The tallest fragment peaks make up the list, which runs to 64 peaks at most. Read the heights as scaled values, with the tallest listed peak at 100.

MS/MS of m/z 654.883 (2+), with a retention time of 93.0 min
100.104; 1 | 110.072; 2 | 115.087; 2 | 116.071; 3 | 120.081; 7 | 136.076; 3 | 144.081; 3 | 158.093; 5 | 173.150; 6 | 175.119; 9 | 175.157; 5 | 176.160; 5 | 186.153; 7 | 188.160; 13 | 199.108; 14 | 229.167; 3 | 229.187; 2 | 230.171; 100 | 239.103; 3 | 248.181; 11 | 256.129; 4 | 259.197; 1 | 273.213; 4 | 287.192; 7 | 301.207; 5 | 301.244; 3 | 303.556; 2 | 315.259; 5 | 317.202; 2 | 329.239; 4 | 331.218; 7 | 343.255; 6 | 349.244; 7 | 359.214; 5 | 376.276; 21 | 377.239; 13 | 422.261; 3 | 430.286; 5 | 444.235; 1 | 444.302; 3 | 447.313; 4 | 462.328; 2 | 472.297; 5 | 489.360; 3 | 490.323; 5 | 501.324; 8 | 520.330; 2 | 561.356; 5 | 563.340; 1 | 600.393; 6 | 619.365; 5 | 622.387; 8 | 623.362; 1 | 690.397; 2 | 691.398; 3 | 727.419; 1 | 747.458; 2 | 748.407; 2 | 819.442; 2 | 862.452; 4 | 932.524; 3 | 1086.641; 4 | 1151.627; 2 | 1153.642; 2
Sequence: [TMT6plex]-FLEENAK[TMT6plex]
P(correct): 99%
Modified residues: a TMT 6/10/11-plex tag on the N-terminus and a TMT 6/10/11-plex tag on K7
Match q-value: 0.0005
Identified fragments: imm(F) = 120.08; cleaved tag = 230.17; a(1) = 349.24; y(1) = 376.28; b(1) = 377.24; y(2)-NH3 = 430.29; y(2) = 447.31; a(2) = 462.33; b(2) = 490.32; y(3) = 561.36; b(3) = 619.37; y(4) = 690.40; b(4) = 748.41; y(5) = 819.44; b(5) = 862.45; y(6) = 932.52

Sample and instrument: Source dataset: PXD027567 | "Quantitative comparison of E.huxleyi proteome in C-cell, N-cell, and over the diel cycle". The sample was prepared from Emiliania huxleyi. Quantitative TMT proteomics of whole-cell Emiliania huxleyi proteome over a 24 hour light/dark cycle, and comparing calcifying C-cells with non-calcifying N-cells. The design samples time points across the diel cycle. Protease for the digest: trypsin. Which instrument and fragmentation? Q Exactive HF and HCD.